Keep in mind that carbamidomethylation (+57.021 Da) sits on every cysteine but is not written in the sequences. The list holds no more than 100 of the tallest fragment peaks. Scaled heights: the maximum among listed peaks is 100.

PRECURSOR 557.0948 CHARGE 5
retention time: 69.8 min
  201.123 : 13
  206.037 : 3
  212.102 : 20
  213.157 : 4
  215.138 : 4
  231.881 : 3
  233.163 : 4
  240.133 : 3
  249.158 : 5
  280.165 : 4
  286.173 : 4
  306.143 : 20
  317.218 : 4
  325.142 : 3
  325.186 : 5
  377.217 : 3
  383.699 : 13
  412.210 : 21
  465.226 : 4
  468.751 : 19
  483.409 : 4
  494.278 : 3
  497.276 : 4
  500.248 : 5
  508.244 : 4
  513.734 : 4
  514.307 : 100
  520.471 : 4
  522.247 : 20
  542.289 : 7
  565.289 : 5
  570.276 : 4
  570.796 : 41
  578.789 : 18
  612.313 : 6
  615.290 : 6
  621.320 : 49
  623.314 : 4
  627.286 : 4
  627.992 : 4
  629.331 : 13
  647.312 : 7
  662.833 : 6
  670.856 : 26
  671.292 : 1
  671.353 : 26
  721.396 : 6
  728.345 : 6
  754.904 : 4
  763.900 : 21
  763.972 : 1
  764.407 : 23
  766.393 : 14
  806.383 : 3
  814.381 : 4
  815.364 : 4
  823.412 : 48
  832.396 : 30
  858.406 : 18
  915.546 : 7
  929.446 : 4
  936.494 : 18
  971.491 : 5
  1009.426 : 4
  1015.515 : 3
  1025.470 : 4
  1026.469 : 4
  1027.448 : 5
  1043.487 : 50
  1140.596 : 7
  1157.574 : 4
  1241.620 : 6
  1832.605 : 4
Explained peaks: 514.31 [y4]; 629.33 [y5 +D]; 766.39 [y6 +H]; 383.70 [y6++]; 823.41 [y7 +G]; 412.21 [y7++]; 936.49 [y8 +I]; 468.75 [y8++]; 542.29 [y9++ +F]; 1140.60 [y10 +G]; 570.80 [y10++]; 1241.62 [y11 +T]; 621.32 [y11++]; 670.86 [y12++ +V]; 763.90 [y14++ +SV]; 832.40 [b7]; 929.45 [b8 +P]; 465.23 [b8++]; 1043.49 [b9 +N]; 522.25 [b9++]; 578.79 [b10++ +I]; 497.28 [y4-NH3]; 612.31 [y5-NH3]; 806.38 [y7-NH3]; 754.90 [y14-H2O++]; 814.38 [b7-H2O]; 815.36 [b7-NH3]; 1025.47 [b9-H2O]; 1026.47 [b9-NH3]; 513.73 [b9-NH3++]; 570.28 [b10-NH3++]; 662.83 [b12-H2O++]; 971.49 [b18-NH3++]; 201.12 [int(VT)]; 212.10 [int(PN)]; 213.16 [int(IV)]; 286.17 [int(VSV)]; 306.14 [int(TGF)]; 325.19 [int(PNI)]; 500.25 [int(DRID)]; 671.35 [y12++ 13C]; 764.41 [y14++ 13C]
Best hit: NAFDRIDPNIVSVVTGFIGHDPNKR
Confidence: very strong
Molecular formula: C123H193N37O37
Calculated mass: 2780.4358 Da
Mass error: +0.6 ppm
Share of listed intensity explained: 83%
Bond coverage: 14 of 24
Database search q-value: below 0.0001
Neutral mass: 2780.438 Da
Residues the ladder does not order: N1-D7, S12-V13, P22-R25

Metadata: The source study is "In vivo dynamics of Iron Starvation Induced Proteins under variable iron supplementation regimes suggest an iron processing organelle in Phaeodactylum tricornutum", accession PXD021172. Organism of origin: Phaeodactylum tricornutum. Cells grown in Mf medium, then 3 days iron-deficient ± 1 µM Ga(III)-DFCH; sonication with digitonin, acetone precipitation, trypsin digestion, ZipTip desalting; nanoLC C18 50 cm, 2 h gradient, Q Exactive Plus, HCD Top20 DDA. Sample conditions: material: cells. Cleavage enzyme: trypsin. Instrument = Q Exactive Plus.